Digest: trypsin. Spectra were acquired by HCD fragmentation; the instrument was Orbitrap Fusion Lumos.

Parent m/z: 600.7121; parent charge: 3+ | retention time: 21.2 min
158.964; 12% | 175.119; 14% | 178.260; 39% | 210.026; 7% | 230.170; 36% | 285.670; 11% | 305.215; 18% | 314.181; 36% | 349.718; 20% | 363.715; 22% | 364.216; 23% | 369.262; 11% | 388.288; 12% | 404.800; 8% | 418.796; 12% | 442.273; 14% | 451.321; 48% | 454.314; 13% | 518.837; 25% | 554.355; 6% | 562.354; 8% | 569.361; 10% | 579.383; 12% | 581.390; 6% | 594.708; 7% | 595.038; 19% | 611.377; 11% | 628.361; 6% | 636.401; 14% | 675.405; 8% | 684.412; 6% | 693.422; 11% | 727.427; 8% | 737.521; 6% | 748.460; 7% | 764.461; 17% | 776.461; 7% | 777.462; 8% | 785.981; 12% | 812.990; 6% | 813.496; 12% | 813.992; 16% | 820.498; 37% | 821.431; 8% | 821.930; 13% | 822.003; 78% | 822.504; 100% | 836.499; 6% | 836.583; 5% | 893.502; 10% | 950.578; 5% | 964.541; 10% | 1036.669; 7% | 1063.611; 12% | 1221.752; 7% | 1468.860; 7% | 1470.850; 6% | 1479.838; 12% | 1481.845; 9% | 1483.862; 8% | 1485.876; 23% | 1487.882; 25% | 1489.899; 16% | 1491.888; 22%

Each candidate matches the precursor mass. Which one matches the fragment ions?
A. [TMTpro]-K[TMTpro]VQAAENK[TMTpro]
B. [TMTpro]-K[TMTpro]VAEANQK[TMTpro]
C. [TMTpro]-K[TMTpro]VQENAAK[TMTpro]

Option B. Matched b and y ions: 8 for A, 18 for B and 8 for C.

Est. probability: 99%
Fragment ions: 305.22 = tag ion | 369.26 = b(1) 2+ | 418.80 = b(2) 2+ | 451.32 = y(1) | 454.31 = b(3) 2+ | 518.84 = b(4) 2+ | 554.36 = b(5) 2+ | 562.35 = y(2)-NH3 | 579.38 = y(2) | 594.71 = prec-H2O 3+ | 595.04 = prec-NH3 3+ | 611.38 = b(6) 2+ | 675.41 = b(7) 2+ | 693.42 = y(3) | 737.52 = b(1) | 764.46 = y(4) | 836.58 = b(2) | 893.50 = y(5) | 964.54 = y(6) | 1036.67 = b(4) | 1063.61 = y(7) | 1221.75 = b(6)